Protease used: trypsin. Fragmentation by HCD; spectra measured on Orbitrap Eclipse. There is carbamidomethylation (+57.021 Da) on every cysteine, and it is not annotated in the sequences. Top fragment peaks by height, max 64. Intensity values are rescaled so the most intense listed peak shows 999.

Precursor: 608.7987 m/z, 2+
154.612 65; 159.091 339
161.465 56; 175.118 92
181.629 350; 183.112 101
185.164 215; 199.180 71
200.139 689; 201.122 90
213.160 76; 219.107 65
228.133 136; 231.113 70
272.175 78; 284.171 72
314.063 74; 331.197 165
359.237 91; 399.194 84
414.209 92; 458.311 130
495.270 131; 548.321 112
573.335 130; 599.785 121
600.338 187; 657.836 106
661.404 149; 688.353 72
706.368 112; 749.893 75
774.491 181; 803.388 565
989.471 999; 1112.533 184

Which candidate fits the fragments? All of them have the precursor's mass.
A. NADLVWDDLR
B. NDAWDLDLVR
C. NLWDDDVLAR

It is C, NLWDDDVLAR. Matched b and y ions per candidate: 1 for A, 1 for B and 9 for C.

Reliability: 99%
Peak assignments: y1 = 175.118, y3 = 359.237, y4 = 458.311, y5 = 573.335, y6 = 688.353, y7 = 803.388, y8 = 989.471, b2 = 228.133, b3 = 414.209, a2 = 200.139, prec-H2O++ = 599.785, int. VL-CO = 185.164, int. VL = 213.160, immonium W = 159.091